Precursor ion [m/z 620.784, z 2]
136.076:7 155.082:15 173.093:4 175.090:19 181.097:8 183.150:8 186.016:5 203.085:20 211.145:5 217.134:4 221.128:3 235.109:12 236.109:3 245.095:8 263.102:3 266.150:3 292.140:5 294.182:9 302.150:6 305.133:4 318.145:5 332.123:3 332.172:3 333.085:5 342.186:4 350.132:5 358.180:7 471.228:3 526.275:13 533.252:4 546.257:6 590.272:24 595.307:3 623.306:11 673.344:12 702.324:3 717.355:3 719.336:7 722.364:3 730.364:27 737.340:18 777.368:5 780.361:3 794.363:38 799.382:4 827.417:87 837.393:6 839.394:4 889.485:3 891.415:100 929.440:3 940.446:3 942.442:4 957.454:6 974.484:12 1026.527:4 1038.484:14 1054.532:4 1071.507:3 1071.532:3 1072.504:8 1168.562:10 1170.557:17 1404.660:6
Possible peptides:
#1 AMFPGFGGM[Oxidation]RPG (very strong)
Mods: oxidation on M9; Monoisotopic mass: 1239.5529 Da; Matched intensity: 62%; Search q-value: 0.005; Source protein: Ameloblastin (AMBN, Q9NP70); Protein positions: 277-288; Order not fixed by the main ion series: A1-M2, G8-R10, P11-G12
Annotation:
136.076 7 ?
155.082 15 y2-18
173.093 4 y2
175.090 19 a2
181.097 8 ?
183.150 8 ?
186.016 5 ?
203.085 20 b2
211.145 5 ?
217.134 4 ?
221.128 3 ?
235.109 12 ?
236.109 3 ?
245.095 8 ?
263.102 3 ?
266.150 3 ?
292.140 5 ?
294.182 9 ?
302.150 6 int FPG
305.133 4 ?
318.145 5 ?
332.123 3 ?
332.172 3 ?
333.085 5 ?
342.186 4 ?
350.132 5 ?
358.180 7 ?
471.228 3 ?
526.275 13 y6-64
533.252 4 y5
546.257 6 ?
590.272 24 y6
595.307 3 ?
623.306 11 ?
673.344 12 y7-64
702.324 3 ?
717.355 3 ?
719.336 7 ?
722.364 3 ?
730.364 27 y8-64
737.340 18 y7
777.368 5 ?
780.361 3 ?
794.363 38 y8
799.382 4 ?
827.417 87 y9-64
837.393 6 ?
839.394 4 ?
889.485 3 ?
891.415 100 y9
929.440 3 ?
940.446 3 ?
942.442 4 ?
957.454 6 ?
974.484 12 y10-64
1026.527 4 ?
1038.484 14 y10
1054.532 4 ?
1071.507 3 ?
1071.532 3 ?
1072.504 8 ?
1168.562 10 ?
1170.557 17 ?
1404.660 6 ?

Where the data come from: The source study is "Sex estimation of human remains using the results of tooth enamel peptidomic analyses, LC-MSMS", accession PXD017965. The sample was prepared from Homo sapiens. Was there a digestion step? No, the peptides were measured without protease treatment. MS instrument: Q Exactive.